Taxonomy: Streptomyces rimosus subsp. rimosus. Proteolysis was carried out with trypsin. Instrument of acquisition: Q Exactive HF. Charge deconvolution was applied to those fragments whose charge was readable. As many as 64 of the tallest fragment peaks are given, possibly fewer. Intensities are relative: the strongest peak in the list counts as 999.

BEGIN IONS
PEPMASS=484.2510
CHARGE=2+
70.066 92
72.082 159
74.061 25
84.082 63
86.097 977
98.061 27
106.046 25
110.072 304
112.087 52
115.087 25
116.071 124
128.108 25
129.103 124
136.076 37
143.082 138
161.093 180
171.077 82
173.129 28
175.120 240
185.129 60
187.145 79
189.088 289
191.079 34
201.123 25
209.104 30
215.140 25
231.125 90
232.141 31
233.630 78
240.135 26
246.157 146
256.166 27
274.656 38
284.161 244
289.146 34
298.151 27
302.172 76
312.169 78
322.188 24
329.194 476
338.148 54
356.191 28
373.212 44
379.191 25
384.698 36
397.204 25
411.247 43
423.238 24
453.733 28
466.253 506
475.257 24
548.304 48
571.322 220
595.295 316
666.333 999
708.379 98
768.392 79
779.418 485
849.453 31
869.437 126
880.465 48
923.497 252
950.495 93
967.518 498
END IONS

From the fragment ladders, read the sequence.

Given a precursor m/z of 484.2510 and a charge of 2+, the neutral mass equals 966.487 Da.

Series: y; read from: C-terminus; start: water plus a proton (19.018):
y1 175.120: +156.102 = R
y2 232.141: +57.021 = G
y3 329.194: +97.053 = P
y4 466.253: +137.059 = H
y5 595.295: +129.042 = E
y6 666.333: +71.038 = A
y7 779.418: +113.085 = L/I
y8 880.465: +101.047 = T
Delta (MH+ - last y): 87.03 = S

b-ion series, N-terminus onward, starting at 1.007 (a proton):
b2 189.088: +188.081 = possibly G + M, or S + T
b3 302.172: +113.084 = L/I
b4 373.212: +71.040 = A

The matching peptide is STIAEHPGR; 966.488 Da is its calculated mass. Telling L from I takes more than these masses.

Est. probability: 99%
Fragment annotation: 70.066 (imm(P)), 74.061 (imm(T)), 86.097 (imm(L/I)), 110.072 (imm(H)), 112.087 (imm(R-NH3)), 161.093 (a2), 171.077 (b2-H2O), 175.120 (y1), 185.129 (IA internal), 187.145 (TI-CO internal), 189.088 (b2), 215.140 (TI internal), 232.141 (y2), 233.630 (y4^2), 284.161 (b3-H2O), 289.146 (y5-H2O^2), 298.151 (y5^2), 302.172 (b3), 312.169 (y3-NH3), 329.194 (y3), 338.148 (AEH internal), 373.212 (b4), 466.253 (y4), 595.295 (y5), 666.333 (y6), 779.418 (y7), 880.465 (y8)